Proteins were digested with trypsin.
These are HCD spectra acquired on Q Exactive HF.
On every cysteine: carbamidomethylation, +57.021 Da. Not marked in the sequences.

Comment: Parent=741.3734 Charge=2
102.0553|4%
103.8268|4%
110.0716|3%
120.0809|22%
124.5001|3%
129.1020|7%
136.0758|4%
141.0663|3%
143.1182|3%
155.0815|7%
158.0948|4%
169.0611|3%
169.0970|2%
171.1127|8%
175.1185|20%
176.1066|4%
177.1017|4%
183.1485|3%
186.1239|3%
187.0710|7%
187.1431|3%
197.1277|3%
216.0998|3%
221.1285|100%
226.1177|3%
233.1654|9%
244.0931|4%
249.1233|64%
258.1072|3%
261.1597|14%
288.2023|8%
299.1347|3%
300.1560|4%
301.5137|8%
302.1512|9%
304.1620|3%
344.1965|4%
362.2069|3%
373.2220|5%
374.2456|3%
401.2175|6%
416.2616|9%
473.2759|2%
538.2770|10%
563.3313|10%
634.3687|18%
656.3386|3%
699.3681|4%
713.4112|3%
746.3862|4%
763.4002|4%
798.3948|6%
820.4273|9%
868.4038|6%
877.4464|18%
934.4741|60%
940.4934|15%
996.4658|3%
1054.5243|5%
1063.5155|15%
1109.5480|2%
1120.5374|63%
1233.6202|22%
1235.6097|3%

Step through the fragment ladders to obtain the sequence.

The precursor sits at m/z 741.3734 with charge 2+, so the neutral mass is 1480.732 Da.

Start at 19.018 (water plus a proton) and follow the y series from the C-terminus:
y1 175.1185: +156.1007 = R
y2 288.2023: +113.0838 = L/I
y3 416.2616: +128.0593 = Q
y4 563.3313: +147.0697 = F
y5 634.3687: +71.0374 = A
y7 820.4273: +186.0586 = a mass that would fit A + D, or E + G
y8 877.4464: +57.0191 = G
y9 934.4741: +57.0277 = G
y10 1063.5155: +129.0414 = E
y11 1120.5374: +57.0219 = G
y12 1233.6202: +113.0828 = L/I
The last y ion falls 248.12 short of MH+, which corresponds to a mass that would fit F + T

b ladder, read from the N-terminal end, beginning with a proton (1.007):
b2 249.1233: +248.1160 = a mass that would fit F + T
b3 362.2069: +113.0836 = L/I

Reading, N- to C-terminus: [248.1160 Da]LGEGG[186.0586 Da]AFQLR (unresolved stretches are given as masses). I and L are not distinguished.

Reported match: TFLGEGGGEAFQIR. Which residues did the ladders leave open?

TF weighs 248.116, for the gap of 248.1160.
GE weighs 186.064, for the gap of 186.0586.
Total: 1480.731 Da calculated, 1480.732 Da from the precursor.

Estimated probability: 99%
Identified fragments: [(175.1185, "y1"), (288.2023, "y2"), (416.2616, "y3"), (563.3313, "y4"), (634.3687, "y5"), (820.4273, "y7"), (877.4464, "y8"), (934.4741, "y9"), (1063.5155, "y10"), (1120.5374, "y11"), (1233.6202, "y12"), (249.1233, "b2"), (362.2069, "b3"), (158.0948, "y1-NH3"), (746.3862, "y6-NH3"), (344.1965, "b3-H2O"), (401.2175, "b4-H2O"), (221.1285, "a2"), (143.1182, "internal LG-CO"), (169.0611, "internal GE-H2O"), (171.1127, "internal LG"), (187.0710, "internal GE"), (233.1654, "internal FL-CO"), (244.0931, "internal GEG"), (258.1072, "internal GEA"), (261.1597, "internal FL"), (300.1560, "internal LGE"), (102.0553, "imm. E"), (120.0809, "imm. F")]